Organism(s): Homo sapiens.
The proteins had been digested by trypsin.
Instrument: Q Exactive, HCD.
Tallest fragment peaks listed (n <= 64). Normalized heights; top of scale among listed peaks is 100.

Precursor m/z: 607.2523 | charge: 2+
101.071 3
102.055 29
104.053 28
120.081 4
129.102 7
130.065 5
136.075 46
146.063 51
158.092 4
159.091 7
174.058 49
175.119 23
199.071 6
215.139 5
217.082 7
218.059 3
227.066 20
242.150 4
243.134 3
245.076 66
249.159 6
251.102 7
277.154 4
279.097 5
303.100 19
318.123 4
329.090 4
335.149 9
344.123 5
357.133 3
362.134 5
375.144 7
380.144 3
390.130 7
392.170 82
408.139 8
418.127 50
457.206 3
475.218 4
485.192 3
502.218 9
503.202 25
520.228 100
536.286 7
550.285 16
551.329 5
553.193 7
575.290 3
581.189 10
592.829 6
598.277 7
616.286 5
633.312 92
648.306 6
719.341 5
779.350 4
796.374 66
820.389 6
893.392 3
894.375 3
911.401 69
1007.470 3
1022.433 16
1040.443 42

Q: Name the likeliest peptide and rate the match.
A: (+42.01)-MEDYLQGC(+57.02)R
How sure: 0.99

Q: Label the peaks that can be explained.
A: 101.071: immonium Q, 102.055: immonium E, 104.053: immonium M, 136.075: immonium Y, 146.063: a1, 158.092: y1-17, 174.058: b1, 175.119: y1, 217.082: int. ED-28, 218.059: int. GC(+57.02), 227.066: int. ED-18, 242.150: int. LQ, 245.076: int. ED, 249.159: int. YL-28, 251.102: int. DY-28, 277.154: int. YL, 279.097: int. DY, 303.100: b2, 318.123: y2-17, 335.149: y2, 375.144: y3-17, 390.130: a3, 392.170: y3, 408.139: int. EDY, 418.127: b3, 502.218: y4-18, 503.202: y4-17, 520.228: y4, 553.193: a4, 581.189: b4, 616.286: y5-17, 633.312: y5, 779.350: y6-17, 796.374: y6, 893.392: y7-18, 894.375: y7-17, 911.401: y7, 1022.433: y8-18, 1040.443: y8

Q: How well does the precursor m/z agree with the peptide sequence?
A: theoretical_mz=607.2524; error=-0.2 ppm.

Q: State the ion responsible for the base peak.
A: The identity of the m/z 520.228 peak is y4: the last 4 residues (QGCR), charge 1+.